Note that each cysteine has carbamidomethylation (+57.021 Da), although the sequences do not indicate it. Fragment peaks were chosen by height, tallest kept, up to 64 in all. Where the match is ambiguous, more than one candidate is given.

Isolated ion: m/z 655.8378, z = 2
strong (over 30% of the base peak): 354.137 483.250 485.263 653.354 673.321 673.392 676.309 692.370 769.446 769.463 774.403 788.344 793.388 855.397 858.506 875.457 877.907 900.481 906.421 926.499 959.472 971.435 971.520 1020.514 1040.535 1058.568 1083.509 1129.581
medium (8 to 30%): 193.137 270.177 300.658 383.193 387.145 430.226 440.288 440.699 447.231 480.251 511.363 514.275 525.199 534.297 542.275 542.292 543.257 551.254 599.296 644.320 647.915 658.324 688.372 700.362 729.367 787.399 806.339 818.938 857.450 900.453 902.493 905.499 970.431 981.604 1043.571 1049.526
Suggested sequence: VKGLIEEMASAY (firm, 99%)
Modified residues: none | Bond coverage: 7 of 11 | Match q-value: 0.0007 | Source protein: Trigger factor (tig, P0A851) | Protein's organism: Escherichia coli | Cleavage: one end was not made by the enzyme | Order taken from the database: V1-K2, G3-I5
Assignments:
485.263	int LIEE
511.363	b5
769.446	b7
900.481	b8
971.520	b9
1040.535	b10-H2O
1058.568	b10
1083.509	y10
1129.581	b11

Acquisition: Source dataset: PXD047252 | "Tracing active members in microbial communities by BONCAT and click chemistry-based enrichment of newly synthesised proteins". Species in the dataset: Saccharomyces cerevisiae and Escherichia coli str. K-12 substr. W3110. Recorded for this sample: extract: newly synthesised protein eluate (amino acid-blocked streptavidin beads). Protein cleavage by trypsin. For these measurements the instrument was Bruker Daltonics timsTOF series.